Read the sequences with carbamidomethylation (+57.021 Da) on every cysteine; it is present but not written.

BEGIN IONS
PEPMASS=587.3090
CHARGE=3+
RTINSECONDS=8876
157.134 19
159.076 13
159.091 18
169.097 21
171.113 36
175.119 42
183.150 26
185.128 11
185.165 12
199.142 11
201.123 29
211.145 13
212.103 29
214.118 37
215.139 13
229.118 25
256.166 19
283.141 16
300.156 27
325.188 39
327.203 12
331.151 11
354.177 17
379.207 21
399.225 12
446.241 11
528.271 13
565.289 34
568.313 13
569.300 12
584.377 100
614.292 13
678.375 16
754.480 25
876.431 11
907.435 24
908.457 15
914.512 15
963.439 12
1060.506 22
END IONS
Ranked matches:
1) AALAGGADLINDIWGFR [probable]
Monoisotopic mass: 1758.9053 Da
Mass error: -0.1 ppm
Bonds covered: 7 of 16
Protein match: Dihydropteroate synthase (folP, Q1LLB0)
Protein positions: 108-124
Organism: Cupriavidus metallidurans
Residues whose order the peaks leave open: A1-L3, G5-I10, N11-D12, G15-F16
Annotation:
175.119	y1+
565.289	y4+
907.435	y7+
379.207	y3+
256.166	b3+
159.091	imm(W)
678.375	y5+
327.203	b4+
Probable co-eluting peptide: GIEVVEFACGIPNLLK (3+), giving b2+ 171.113, b3+ 300.156, b4+ 399.225, y5+ 584.377, y7+ 754.480, y8+ 914.512

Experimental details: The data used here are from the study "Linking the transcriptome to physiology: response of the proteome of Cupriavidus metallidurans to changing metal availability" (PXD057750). The sample comes from Cupriavidus metallidurans CH34. Sample details: medium: Tris-buffered mineral salt medium with sodium gluconate. Digestion: trypsin. Acquisition details: instrument Orbitrap Exploris 480, fragmentation HCD.